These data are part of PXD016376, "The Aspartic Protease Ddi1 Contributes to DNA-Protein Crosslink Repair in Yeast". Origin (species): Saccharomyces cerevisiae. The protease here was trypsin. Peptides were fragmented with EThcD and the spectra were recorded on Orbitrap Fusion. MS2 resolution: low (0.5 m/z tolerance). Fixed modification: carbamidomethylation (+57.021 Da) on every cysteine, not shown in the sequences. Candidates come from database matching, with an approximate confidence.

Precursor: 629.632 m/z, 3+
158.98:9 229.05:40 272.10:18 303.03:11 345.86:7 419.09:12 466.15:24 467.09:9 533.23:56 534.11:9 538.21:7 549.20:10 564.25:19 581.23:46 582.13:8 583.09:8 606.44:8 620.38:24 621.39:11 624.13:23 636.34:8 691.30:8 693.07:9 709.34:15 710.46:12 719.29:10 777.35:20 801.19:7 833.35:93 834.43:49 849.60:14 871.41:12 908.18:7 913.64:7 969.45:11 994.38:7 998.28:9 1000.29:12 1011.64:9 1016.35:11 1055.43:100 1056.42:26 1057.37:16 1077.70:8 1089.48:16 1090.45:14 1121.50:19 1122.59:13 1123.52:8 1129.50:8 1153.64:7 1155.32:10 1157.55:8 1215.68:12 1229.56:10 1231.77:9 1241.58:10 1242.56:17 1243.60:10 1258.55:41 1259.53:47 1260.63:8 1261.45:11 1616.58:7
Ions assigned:
549.20  y4+
636.34  y5+
849.60  y7+
158.98  z1+
272.10  z2+
419.09  z3+
533.23  z4+
620.38  z5+
719.29  z6+
833.35  z7+
871.41  z14++
564.25  b4+
303.03  c2+
466.15  c3+
581.23  c4+
709.34  c5+
1055.43  c8+
1616.58  c13+
Sequence: ERYDQCVSNVSNFLR [very high, 99%]
Chemical formula: C79H123N25O27S
Theoretical neutral mass: 1885.8741 Da
Backbone bonds with an ion: 12 of 14
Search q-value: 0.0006
Taxon: Saccharomyces cerevisiae
Neutral mass: 1885.874 Da
Order not fixed by the main ion series: C6-S8